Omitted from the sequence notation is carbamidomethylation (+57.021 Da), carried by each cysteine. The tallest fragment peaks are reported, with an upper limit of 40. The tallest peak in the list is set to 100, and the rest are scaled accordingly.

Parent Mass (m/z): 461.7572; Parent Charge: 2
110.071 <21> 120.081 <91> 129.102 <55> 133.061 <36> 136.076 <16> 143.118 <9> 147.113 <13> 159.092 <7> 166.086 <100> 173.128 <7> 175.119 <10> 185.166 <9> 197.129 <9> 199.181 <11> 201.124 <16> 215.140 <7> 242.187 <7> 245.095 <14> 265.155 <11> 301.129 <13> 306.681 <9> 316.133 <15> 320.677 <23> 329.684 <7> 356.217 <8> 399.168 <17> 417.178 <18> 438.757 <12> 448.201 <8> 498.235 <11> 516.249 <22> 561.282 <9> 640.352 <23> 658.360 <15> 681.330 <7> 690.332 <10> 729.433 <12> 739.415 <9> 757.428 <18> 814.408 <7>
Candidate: KIPM(ox)ATVF - tentative, 45%
Measured neutral mass: 921.500 Da
Peak annotations:
110.071 <21>[unknown] 120.081 <91>[imm(F)] 129.102 <55>[unknown] 133.061 <36>[unknown] 136.076 <16>[unknown] 143.118 <9>[unknown] 147.113 <13>[unknown] 159.092 <7>[unknown] 166.086 <100>[y1] 173.128 <7>[TV-CO internal] 175.119 <10>[unknown] 185.166 <9>[unknown] 197.129 <9>[unknown] 199.181 <11>[unknown] 201.124 <16>[TV internal] 215.140 <7>[unknown] 242.187 <7>[b2] 245.095 <14>[PM(ox) internal] 265.155 <11>[y2] 301.129 <13>[unknown] 306.681 <9>[unknown] 316.133 <15>[PM(ox)A internal] 320.677 <23>[b6-H2O^2] 329.684 <7>[b6^2] 356.217 <8>[unknown] 399.168 <17>[unknown] 417.178 <18>[PM(ox)AT internal] 438.757 <12>[unknown] 448.201 <8>[unknown] 498.235 <11>[unknown] 516.249 <22>[PM(ox)ATV internal] 561.282 <9>[unknown] 640.352 <23>[b6-H2O] 658.360 <15>[b6] 681.330 <7>[y6] 690.332 <10>[unknown] 729.433 <12>[a7] 739.415 <9>[b7-H2O] 757.428 <18>[b7] 814.408 <7>[unknown]

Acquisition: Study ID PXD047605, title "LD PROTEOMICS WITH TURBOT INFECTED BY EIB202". Sampled organism(s): Scophthalmus maximus. Sample details: material: liver lipid droplets; time: 48 hours post-injection; treatment: PBS injection (control). Protease used: trypsin. The measurements used Q Exactive HF as the mass spectrometer and HCD for fragmentation.